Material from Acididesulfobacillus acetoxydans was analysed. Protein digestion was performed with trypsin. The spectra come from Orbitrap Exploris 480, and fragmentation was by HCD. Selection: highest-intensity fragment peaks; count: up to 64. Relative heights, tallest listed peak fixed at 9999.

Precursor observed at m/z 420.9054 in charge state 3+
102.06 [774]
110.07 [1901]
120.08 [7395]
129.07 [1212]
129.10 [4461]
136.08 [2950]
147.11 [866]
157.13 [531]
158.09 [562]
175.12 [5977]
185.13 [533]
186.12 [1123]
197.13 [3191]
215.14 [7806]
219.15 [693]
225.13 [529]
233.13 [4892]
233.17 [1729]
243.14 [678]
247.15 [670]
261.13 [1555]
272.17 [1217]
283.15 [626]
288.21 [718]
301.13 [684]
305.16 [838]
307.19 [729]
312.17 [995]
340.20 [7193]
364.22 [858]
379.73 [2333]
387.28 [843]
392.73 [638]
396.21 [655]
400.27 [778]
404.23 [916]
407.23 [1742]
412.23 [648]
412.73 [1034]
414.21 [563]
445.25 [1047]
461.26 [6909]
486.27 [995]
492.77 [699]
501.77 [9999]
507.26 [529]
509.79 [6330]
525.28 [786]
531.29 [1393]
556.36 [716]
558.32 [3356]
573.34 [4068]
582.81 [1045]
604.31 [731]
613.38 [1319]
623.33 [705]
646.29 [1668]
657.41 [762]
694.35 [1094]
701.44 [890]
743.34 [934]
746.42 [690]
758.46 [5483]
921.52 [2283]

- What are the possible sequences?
  EIPYGKGEVLR, firm, 99%

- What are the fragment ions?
  215.14 a2, 340.20 y9^3, 461.26 y8^2, 509.79 y9^2, 175.12 y1, 758.46 y7, 573.34 y5, 136.08 imm Y, 379.73 y7^2, 921.52 y8, 701.44 y6, 387.28 y3, 102.06 a1, 288.21 y2, 243.14 b2, 158.09 y1-NH3, 225.13 b2-H2O